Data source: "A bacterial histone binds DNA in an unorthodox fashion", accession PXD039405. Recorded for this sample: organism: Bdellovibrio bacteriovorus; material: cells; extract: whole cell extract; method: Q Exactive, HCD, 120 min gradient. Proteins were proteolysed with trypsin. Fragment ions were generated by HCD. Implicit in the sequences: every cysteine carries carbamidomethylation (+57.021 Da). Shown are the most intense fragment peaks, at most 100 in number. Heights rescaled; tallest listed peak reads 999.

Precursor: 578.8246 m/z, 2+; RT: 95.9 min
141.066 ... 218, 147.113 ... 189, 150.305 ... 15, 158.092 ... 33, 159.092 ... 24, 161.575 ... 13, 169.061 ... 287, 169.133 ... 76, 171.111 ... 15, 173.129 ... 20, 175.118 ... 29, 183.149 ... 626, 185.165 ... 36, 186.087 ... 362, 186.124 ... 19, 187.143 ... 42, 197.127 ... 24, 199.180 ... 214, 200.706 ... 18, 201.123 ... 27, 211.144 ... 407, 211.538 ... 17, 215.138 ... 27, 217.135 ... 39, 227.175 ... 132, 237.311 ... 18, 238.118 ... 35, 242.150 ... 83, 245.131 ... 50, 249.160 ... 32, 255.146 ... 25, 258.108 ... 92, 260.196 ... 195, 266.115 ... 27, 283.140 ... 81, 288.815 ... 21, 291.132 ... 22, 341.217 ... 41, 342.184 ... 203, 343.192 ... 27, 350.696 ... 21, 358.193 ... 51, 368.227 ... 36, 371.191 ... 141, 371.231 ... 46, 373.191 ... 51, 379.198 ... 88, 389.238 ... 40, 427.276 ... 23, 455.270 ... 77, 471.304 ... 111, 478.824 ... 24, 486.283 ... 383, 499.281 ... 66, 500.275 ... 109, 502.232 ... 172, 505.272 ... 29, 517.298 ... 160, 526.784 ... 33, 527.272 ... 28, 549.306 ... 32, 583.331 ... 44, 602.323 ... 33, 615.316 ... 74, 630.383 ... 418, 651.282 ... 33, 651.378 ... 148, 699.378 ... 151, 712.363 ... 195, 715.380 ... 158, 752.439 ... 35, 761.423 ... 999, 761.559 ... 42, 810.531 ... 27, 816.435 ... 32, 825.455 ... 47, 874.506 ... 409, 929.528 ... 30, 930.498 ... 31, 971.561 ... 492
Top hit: ANPLMLQEIK [99%]
Chemical formula: C51H89N13O15S | Theoretical neutral mass: 1155.6322 Da | Backbone bonds with an ion: 8 of 9 | Protein: Methionyl-tRNA formyltransferase (fmt, Q6MJL7) | Protein positions: 71-80 | Taxon: Bdellovibrio bacteriovorus | Residues the ladder does not order: A1-N2
Peak assignments: 147.113: y1 | 158.092: a2 | 169.061: b2-NH3 | 183.149: int. PL-CO | 186.087: b2 | 211.144: int. PL | 217.135: int. LM-CO | 242.150: int. LQ | 245.131: int. LM | 255.146: a3 | 258.108: int. QE | 260.196: y2 | 266.115: b3-NH3 | 283.140: b3 | 342.184: int. PLM | 371.191: int. LQE | 371.231: y3-H2O | 373.191: int. MLQ | 379.198: b4-NH3 | 389.238: y3 | 455.270: int. PLML | 486.283: y8^2 | 500.275: y4-NH3 | 502.232: int. MLQE | 517.298: y4 | 583.331: int. PLMLQ | 630.383: y5 | 761.423: y6 | 874.506: y7 | 971.561: y8